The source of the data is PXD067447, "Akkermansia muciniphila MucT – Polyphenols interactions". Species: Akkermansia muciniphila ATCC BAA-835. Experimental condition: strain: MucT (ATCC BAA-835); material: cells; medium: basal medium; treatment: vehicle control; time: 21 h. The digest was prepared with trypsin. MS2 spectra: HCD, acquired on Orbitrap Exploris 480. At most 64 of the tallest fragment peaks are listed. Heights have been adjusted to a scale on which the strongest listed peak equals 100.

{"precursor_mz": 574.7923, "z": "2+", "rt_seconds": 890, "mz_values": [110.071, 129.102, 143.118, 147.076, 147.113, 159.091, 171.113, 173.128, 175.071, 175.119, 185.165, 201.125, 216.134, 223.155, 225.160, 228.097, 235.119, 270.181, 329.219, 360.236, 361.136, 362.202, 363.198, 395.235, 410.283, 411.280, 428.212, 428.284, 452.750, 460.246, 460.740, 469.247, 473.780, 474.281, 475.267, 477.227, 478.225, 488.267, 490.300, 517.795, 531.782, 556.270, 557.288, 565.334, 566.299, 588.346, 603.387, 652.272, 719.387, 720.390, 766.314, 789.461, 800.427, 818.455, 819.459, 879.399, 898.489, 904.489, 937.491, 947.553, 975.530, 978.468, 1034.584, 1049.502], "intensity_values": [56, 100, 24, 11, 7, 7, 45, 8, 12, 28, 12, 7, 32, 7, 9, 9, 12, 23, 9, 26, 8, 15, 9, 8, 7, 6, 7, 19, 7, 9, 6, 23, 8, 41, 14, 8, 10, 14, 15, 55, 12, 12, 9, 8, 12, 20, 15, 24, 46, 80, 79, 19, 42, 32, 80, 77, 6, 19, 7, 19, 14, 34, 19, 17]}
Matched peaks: y6 766.314, y7 879.399, b2 171.113, y8 978.468, y1 175.119, a2 143.118, y5 652.272, b3 270.181, y9 1049.502, y4 478.225, y3 363.198
First choice: VAVLNC(pam)DSTR (fairly confident)
Elemental formula: C46H81N15O17S; Calculated monoisotopic mass: 1147.5656 Da; Precursor mass error: +3.9 ppm; Explained intensity: 26%; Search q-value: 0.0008; Protein: Glycosyl hydrolase family 98 putative carbohydrate binding module (Amuc_1438, B2UKY7); Location: 405-414; Organism: Akkermansia muciniphila